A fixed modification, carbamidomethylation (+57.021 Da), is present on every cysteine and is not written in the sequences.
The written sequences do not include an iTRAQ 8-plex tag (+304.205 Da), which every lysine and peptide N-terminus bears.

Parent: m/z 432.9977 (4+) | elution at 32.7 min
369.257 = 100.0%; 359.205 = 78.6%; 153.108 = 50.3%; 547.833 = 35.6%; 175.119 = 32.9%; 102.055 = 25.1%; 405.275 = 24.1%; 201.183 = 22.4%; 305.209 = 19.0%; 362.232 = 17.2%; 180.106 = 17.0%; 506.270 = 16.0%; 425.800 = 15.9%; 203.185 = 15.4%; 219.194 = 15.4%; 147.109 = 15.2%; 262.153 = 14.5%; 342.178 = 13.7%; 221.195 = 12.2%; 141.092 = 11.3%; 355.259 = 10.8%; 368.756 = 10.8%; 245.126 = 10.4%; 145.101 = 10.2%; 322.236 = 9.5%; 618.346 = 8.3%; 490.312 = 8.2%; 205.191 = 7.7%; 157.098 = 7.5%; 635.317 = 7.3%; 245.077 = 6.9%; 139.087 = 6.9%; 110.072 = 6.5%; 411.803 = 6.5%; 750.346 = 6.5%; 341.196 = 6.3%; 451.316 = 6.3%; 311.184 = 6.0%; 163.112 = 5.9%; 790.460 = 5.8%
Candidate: KLEDEFPSR
Assignment confidence: confident
Mass error: -2.9 ppm
Intensity explained: 55%
Cleavages seen: 8 of 8
Stretches of unproven order: none
Peak labels:
  102.06 imm(E)
  175.12 y_1
  180.11 y_3++
  245.08 int(ED)
  245.13 y_2-NH3
  262.15 y_2
  341.20 y_3-H2O
  342.18 y_3-NH3
  359.21 y_3
  369.26 b_1++
  425.80 b_2++
  506.27 y_4
  547.83 b_4++
  635.32 y_5
  750.35 y_6

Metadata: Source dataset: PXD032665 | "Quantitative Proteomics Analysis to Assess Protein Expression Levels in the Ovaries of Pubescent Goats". The sample was sourced from Capra hircus. Experimental condition: strain: Anhui white goat; material: ovary; itraq mix: prepubertal and pubertal ovaries. Peptides were generated by digestion with trypsin. MS/MS acquired on Q Exactive HF.